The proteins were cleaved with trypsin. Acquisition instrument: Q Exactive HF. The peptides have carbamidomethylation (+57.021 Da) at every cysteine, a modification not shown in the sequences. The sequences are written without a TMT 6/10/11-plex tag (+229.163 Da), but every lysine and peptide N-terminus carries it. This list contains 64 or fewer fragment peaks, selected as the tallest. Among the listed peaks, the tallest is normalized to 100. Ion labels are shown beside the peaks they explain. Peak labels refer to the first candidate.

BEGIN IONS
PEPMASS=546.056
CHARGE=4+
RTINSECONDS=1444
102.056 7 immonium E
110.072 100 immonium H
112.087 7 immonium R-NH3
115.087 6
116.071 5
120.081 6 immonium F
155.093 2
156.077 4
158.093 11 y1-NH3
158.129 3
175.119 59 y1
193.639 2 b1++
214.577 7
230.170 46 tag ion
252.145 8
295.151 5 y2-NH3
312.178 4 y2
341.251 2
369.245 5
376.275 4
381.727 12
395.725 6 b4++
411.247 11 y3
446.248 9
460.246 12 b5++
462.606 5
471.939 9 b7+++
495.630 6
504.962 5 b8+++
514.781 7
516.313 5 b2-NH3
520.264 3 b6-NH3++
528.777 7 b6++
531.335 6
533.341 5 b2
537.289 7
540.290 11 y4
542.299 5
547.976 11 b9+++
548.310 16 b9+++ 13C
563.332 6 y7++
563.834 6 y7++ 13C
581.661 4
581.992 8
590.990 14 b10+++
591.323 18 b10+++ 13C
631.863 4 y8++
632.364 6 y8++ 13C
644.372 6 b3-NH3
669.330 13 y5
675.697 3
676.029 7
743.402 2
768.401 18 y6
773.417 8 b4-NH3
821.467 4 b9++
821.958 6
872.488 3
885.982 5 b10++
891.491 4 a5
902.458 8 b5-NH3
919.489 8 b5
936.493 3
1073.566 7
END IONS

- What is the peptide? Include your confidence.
  RFQEEHKVEEVHR (0.99)

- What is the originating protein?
  Titin (Ttn, A2ASS6), residues 11342 to 11354.

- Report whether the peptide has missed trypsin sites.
  2 altogether: after R1 and K7.

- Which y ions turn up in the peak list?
  y1, y2, y3, y4, y5, y6, y7 and y8.

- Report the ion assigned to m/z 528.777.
  At m/z 528.777 the ion is b6++, which denotes the first 6 residues (RFQEEH), charge 2+.